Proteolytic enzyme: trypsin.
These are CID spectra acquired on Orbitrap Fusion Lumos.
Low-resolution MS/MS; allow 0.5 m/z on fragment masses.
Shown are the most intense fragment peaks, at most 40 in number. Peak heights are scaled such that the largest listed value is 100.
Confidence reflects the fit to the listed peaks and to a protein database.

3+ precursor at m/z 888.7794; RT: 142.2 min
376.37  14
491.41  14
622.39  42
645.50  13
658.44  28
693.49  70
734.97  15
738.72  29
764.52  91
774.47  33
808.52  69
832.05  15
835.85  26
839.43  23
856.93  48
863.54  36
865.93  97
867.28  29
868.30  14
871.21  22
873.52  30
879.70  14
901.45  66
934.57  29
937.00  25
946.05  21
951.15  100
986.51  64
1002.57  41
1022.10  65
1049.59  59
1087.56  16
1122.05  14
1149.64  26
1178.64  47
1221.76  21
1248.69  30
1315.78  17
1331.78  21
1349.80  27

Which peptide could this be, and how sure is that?
(+229.16)-ATGEADVEFVTHEDAVAAMS(+27.99)K(+229.16)
Match confidence: high

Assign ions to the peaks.
376.37 (y_1) | 491.41 (y_2) | 622.39 (y_3) | 693.49 (y_4) | 764.52 (y_5) | 863.54 (y_6) | 934.57 (y_7) | 1049.59 (y_8) | 1178.64 (y_9) | 1315.78 (y_10) | 658.44 (y_10++) | 832.05 (y_13++) | 946.05 (y_15++) | 774.47 (b_6) | 873.52 (b_7) | 1002.57 (b_8) | 1149.64 (b_9) | 1248.69 (b_10) | 1349.80 (b_11) | 808.52 (b_13++) | 865.93 (b_14++) | 901.45 (b_15++) | 951.15 (b_16++) | 986.51 (b_17++) | 1022.10 (b_18++) | 1087.56 (b_19++) | 937.00 (y_15-H2O++) | 1331.78 (b_11-H2O) | 734.97 (b_12-H2O++) | 856.93 (b_14-H2O++)

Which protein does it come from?
Heterogeneous nuclear ribonucleoprotein H3 (HNRNPH3, P31942), residues 233 to 253.

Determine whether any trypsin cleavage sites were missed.
Count: 0.